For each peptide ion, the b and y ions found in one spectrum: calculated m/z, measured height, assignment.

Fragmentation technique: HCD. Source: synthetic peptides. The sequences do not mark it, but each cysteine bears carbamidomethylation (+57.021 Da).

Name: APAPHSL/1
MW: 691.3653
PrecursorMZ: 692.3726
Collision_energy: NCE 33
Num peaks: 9
169.0972 11 b2
240.1343 6 b3
337.1870 8 b4
356.1928 33 y3
453.2456 100 y4
474.2459 20 b5
524.2827 13 y5
561.2780 15 b6
621.3355 15 y6

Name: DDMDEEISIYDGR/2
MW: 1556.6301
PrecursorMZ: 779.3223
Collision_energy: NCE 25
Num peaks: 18
175.1190 1 y1
231.0612 9 b2
232.1404 14 y2
347.1674 13 y3
362.1017 7 b3
477.1286 14 b4
510.2307 42 y4
606.1712 13 b5
623.3148 19 y5
664.2953 3 y11++
710.3468 100 y6
735.2138 28 b6
823.4308 44 y7
848.2979 14 b7
935.3299 4 b8
952.4734 32 y8
1081.5160 18 y9
1196.5430 22 y10

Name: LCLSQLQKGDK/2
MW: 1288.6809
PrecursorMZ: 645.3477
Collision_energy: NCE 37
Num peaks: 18
147.1128 22 y1
262.1397 7 y2
274.1220 100 b2
319.1612 34 y3
387.2061 8 b3
447.2562 45 y4
452.2484 7 y8++
474.2381 2 b4
508.7904 2 y9++
572.2950 2 b10++
575.3148 22 y5
588.8057 13 y10++
602.2966 6 b5
688.3988 33 y6
816.4574 10 y7
903.4894 70 y8
1016.5735 40 y9
1176.6041 6 y10

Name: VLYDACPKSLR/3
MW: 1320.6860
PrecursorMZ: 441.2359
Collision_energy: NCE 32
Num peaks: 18
175.1190 11 y1
213.1598 13 b2
288.2030 3 y2
300.6950 10 y5++
375.2350 10 y3
380.7104 18 y6++
416.2289 29 y7++
473.7424 31 y8++
474.2364 14 b8++
503.3300 6 y4
555.2740 52 y9++
600.3828 100 y5
611.8161 8 y10++
760.4134 16 y6
831.4506 21 y7
946.4775 20 y8
947.4655 9 b8
1109.5408 2 y9

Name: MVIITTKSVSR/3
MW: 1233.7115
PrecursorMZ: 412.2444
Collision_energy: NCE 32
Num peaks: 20
175.1190 29 y1
231.1162 24 b2
262.1510 8 y2
288.6768 10 y5++
339.2007 14 y6++
344.2002 3 b3
361.2194 8 y3
389.7245 50 y7++
437.7570 4 b8++
446.2665 41 y8++
448.2514 61 y4
502.8086 29 y9++
552.3428 10 y10++
558.3320 1 b5
576.3464 31 y5
659.3796 3 b6
677.3940 40 y6
778.4418 100 y7
874.5067 2 b8
891.5258 31 y8